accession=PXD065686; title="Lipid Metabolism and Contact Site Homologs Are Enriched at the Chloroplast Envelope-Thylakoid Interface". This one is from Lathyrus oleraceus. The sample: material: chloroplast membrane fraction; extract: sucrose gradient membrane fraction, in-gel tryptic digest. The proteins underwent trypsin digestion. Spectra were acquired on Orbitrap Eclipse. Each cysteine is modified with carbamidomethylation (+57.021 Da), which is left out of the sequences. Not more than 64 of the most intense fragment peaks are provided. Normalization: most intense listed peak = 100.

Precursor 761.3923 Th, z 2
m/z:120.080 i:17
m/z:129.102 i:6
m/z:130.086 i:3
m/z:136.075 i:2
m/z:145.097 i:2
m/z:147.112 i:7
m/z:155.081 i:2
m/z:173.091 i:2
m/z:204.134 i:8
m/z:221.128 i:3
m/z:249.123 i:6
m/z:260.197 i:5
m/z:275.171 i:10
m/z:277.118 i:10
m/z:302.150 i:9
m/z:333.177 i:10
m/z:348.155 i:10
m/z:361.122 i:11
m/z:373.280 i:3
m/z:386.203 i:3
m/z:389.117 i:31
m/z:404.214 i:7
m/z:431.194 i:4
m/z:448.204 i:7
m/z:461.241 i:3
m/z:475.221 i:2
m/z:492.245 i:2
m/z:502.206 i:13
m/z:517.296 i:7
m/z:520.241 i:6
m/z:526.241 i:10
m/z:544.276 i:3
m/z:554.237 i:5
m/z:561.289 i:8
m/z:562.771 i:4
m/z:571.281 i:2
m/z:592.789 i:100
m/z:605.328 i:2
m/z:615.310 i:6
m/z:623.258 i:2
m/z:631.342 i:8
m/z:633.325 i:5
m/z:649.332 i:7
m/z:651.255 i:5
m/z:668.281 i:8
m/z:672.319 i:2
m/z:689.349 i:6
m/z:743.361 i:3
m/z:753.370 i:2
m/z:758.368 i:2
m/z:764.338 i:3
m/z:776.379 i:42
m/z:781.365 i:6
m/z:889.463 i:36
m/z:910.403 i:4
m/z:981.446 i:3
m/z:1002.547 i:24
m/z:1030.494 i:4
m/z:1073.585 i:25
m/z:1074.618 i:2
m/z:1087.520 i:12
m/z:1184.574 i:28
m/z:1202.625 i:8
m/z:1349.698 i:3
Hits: {"ATFEALISQLDGEK": "99%"}
Intensity explained: 43%
Bond coverage: 11 of 13
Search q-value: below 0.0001
Protein match: ATP-dependent zinc metalloprotease FTSH 12 (KIW84_044279, A0A9D4XHG0)
Species: Pisum sativum
Residues whose order the peaks leave open: A1-T2, G12-E13
Fragment assignments: imm(F) = 120.080; y1-18 = 129.102; y1-17 = 130.086; a2 = 145.097; y1 = 147.112; b2-18 = 155.081; b2 = 173.091; b3-18 = 302.150; y3 = 333.177; internal FEA = 348.155; b4-18 = 431.194; y4 = 448.204; internal FEAL = 461.241; a5 = 492.245; b5 = 520.241; y5 = 561.289; a6 = 605.328; b6-18 = 615.310; b6 = 633.325; y6-17 = 672.319; y6 = 689.349; y7-18 = 758.368; y7 = 776.379; y8 = 889.463; y9 = 1002.547; y10 = 1073.585; y11 = 1202.625; y12 = 1349.698